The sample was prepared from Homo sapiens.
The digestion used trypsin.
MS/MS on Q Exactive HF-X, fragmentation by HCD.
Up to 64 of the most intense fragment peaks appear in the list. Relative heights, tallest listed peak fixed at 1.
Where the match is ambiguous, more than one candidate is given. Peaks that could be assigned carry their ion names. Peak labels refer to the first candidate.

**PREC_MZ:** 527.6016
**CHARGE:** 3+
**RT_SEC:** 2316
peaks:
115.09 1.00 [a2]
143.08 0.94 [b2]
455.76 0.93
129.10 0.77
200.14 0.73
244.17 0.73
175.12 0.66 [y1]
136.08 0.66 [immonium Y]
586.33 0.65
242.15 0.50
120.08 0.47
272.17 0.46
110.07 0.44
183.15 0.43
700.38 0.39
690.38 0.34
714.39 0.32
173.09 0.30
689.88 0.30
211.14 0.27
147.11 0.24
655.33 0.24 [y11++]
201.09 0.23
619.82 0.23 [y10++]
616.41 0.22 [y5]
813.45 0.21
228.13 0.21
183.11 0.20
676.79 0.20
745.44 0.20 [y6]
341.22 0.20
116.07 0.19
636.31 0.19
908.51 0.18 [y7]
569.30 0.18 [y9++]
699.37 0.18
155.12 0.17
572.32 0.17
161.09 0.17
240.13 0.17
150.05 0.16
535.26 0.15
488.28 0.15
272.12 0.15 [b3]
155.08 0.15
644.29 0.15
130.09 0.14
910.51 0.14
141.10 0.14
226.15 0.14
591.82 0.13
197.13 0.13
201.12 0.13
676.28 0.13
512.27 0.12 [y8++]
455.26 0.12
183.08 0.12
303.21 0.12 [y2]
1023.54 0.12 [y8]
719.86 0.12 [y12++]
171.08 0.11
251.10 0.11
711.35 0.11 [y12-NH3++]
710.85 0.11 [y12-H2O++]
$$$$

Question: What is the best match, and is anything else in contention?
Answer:
* AAEATNDYETLVKR 99%

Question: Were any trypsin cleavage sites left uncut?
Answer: It contains 1, located after K13.

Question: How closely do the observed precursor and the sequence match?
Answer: Calculated m/z: 527.6020; error: -0.8 ppm.

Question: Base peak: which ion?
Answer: Ion a2 is the peak at m/z 115.09: the first 2 residues (AA), charge 1+, minus CO.